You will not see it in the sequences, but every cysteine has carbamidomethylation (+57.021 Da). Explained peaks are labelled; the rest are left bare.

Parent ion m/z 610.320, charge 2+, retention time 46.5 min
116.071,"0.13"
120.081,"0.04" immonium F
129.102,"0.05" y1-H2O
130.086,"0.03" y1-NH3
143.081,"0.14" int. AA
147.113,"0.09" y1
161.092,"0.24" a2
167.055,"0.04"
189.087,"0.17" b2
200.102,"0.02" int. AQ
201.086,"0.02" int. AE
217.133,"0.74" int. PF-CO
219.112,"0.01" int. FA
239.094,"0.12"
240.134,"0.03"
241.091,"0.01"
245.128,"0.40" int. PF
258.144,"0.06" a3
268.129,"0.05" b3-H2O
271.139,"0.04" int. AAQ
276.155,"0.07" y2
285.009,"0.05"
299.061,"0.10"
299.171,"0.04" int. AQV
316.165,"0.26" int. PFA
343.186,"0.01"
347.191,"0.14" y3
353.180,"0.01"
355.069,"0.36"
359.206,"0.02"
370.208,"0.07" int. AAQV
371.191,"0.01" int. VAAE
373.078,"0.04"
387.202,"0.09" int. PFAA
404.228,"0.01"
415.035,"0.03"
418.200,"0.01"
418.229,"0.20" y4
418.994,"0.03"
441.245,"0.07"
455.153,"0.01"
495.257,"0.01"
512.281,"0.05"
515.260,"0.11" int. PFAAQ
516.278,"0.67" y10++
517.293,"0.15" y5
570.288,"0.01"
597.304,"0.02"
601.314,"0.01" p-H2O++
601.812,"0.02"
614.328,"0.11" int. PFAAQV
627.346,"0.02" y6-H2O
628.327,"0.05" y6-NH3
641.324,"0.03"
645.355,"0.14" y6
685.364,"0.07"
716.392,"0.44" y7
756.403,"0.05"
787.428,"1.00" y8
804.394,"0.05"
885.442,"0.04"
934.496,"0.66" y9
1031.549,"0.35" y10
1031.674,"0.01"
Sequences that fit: {"STPFAAQVAAEK": "firm"}
Theoretical neutral mass: 1218.6245 Da; Bonds covered: 10 of 11; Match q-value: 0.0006; Precursor neutral mass: 1218.625 Da

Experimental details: The digestion used trypsin. The peptides were measured on Orbitrap Fusion Lumos.